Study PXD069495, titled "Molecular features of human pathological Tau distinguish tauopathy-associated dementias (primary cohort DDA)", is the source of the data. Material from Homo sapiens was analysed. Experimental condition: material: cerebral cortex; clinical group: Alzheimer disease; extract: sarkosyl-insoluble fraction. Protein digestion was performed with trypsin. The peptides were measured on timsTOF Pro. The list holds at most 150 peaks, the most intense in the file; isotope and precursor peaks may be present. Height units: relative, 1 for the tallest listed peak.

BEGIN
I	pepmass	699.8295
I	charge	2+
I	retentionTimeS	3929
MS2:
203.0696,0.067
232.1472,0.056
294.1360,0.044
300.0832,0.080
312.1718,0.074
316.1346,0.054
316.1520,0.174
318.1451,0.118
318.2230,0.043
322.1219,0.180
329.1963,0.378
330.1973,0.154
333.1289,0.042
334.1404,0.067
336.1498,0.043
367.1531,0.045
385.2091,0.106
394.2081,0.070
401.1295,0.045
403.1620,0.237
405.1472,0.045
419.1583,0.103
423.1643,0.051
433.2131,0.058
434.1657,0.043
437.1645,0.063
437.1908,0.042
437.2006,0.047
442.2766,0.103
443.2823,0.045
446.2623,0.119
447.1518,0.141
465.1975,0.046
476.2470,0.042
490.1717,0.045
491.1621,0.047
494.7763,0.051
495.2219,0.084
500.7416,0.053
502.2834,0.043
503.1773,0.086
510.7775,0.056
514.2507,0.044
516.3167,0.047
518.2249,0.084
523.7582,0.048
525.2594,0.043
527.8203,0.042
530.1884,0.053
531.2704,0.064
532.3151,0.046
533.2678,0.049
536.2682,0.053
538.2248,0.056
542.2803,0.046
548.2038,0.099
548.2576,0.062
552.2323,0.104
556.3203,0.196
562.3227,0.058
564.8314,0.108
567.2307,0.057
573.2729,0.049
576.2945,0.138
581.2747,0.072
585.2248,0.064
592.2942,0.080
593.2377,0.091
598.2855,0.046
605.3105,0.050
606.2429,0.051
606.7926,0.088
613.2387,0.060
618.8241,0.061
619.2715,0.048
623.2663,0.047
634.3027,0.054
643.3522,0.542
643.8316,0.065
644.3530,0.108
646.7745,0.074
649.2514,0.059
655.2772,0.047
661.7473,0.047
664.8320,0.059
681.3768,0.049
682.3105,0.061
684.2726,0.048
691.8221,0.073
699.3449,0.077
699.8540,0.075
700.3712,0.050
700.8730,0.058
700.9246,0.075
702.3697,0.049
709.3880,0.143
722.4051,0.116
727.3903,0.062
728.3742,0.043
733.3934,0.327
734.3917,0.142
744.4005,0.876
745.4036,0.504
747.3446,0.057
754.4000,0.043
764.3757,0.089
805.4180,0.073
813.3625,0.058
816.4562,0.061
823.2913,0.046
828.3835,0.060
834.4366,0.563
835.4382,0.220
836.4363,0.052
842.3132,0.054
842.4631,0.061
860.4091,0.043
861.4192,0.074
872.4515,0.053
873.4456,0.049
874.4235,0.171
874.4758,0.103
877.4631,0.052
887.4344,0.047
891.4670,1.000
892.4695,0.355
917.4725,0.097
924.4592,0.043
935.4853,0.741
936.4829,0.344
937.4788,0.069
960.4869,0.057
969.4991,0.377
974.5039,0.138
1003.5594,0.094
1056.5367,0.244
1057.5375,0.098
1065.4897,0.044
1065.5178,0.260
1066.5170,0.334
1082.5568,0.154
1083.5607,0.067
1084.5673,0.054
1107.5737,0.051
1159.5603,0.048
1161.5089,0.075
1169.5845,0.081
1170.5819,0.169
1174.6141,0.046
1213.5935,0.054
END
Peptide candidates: {"DAFC[+71.0371]FTSNLPGR": "99%"}
Elemental formula: C61H91N17O19S; Theoretical neutral mass: 1397.6398 Da; Precursor error: +3.3 ppm; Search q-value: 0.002; Protein match: Hyaluronan and proteoglycan link protein 4 (HAPLN4, Q86UW8); Residues: 263-274; Taxon: Homo sapiens; Cleavage: one end was not made by the enzyme; Order not shown by the fragments: D1-A2, P10-R12
Peak assignments: 891.47 = y8 | 744.40 = y7 | 643.35 = y6 | 745.40 = y7 isotope | 329.20 = y3 | 892.47 = y8 isotope | 1066.52 = y9 isotope | 1065.52 = y9 | 556.32 = y5 | 330.20 = y3 isotope | 644.35 = y6 isotope | 442.28 = y4 | 606.79 = y10++ | 312.17 = y3-NH3 | 334.14 = b3 | 533.27 = y9++ | 598.29 = y10-NH3++ | 443.28 = y4 isotope | 490.17 = b4-H2O